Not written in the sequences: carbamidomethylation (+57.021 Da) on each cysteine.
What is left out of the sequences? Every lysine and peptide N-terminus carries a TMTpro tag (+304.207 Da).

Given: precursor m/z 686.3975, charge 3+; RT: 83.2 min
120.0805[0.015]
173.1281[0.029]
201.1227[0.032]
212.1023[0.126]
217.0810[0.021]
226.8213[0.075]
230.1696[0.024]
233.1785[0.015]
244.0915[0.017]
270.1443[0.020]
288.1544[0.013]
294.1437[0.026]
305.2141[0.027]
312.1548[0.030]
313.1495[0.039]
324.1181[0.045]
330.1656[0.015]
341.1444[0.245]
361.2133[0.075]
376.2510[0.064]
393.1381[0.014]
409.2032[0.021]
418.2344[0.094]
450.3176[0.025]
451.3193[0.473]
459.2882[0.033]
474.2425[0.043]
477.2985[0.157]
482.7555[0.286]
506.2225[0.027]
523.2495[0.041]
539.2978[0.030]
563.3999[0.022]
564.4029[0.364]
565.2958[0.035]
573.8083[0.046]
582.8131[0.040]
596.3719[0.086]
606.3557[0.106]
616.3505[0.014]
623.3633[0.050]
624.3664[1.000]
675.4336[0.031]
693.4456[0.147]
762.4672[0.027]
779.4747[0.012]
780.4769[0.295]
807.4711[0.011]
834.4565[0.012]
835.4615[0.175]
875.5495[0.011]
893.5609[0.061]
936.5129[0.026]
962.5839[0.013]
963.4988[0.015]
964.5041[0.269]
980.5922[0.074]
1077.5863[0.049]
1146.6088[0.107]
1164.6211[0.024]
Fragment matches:
y1 +K 451.32
y2 +L 564.40
y3 +E 693.45
y4 +S 780.48
y5 +L 893.56
y6 +S 980.59
b1 +A 376.25
b2 +T 477.30
b3 +F 624.37
b5 +PN 835.46
b6 +E 964.50
b7 +L 1077.59
b8 +S 1164.62
y3-18 675.43
y4-18 762.47
y5-18 875.55
y6-18 962.58
b2-18 459.29
b3-18 606.36
b8-18 1146.61
a3 596.37
a5 807.47
a6 936.51
internal LS-28 173.13
internal LS 201.12
internal PN 212.10
internal SE 217.08
internal NE 244.09
internal SLS-18 270.14
internal SLS 288.15
internal ELS-18 312.15
internal ELS 330.17
internal PNE 341.14
imm. F 120.08
tag ion 305.21
Best hit: ATFPNELSLSELK (almost certain)
Modifications: only the fixed ones; Formula: C81[13C]14H155N17[15N]4O28; Theoretical neutral mass: 2056.1702 Da; Explained intensity: 79%; Observed mass: 2056.171 Da

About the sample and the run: Enzyme: trypsin. MS/MS acquired on Orbitrap Fusion Lumos.